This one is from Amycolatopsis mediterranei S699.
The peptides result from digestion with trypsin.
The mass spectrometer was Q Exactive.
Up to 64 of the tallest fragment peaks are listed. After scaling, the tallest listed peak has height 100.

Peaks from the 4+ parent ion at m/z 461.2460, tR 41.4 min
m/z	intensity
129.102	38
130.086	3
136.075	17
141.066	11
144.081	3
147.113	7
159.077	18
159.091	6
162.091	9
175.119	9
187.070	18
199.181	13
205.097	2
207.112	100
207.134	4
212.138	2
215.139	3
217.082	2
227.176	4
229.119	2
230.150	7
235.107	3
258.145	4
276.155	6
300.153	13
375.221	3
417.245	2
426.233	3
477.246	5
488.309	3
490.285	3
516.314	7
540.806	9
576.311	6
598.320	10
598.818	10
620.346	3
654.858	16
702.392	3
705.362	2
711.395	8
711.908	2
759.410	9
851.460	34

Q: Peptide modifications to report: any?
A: Nope.

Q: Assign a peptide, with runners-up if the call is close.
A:
#1 SFGELLDTKPEHLVEK, near certain

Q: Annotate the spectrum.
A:
y1 +K 147.113
y2 +E 276.155
y3 +V 375.221
y4 +L 488.309
y7 +PEH 851.460
y7^2 426.233
y8^2 +K 490.285
y9^2 +T 540.806
y10^2 +D 598.320
y11^2 +L 654.858
y12^2 +L 711.395
b2 +SF 235.107
y1-H2O 129.102
y1-NH3 130.086
y2-H2O 258.145
y12-H2O^2 702.392
a2 207.112
int. GE-CO 159.077
int. GE 187.070
int. LL-CO 199.181
int. FG 205.097
int. TK-H2O 212.138
int. DT 217.082
int. LL 227.176
int. LD 229.119
int. TK 230.150
int. GEL 300.153
int. PEHL 477.246
int. PEHLV 576.311
y10^2 M+1 598.818

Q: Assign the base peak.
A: The identity of the m/z 207.112 peak is a2: the first 2 residues (SF), charge 1+, minus CO.

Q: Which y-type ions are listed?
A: y1, y2, y3, y4, y7, y8, y9, y10, y11 and y12.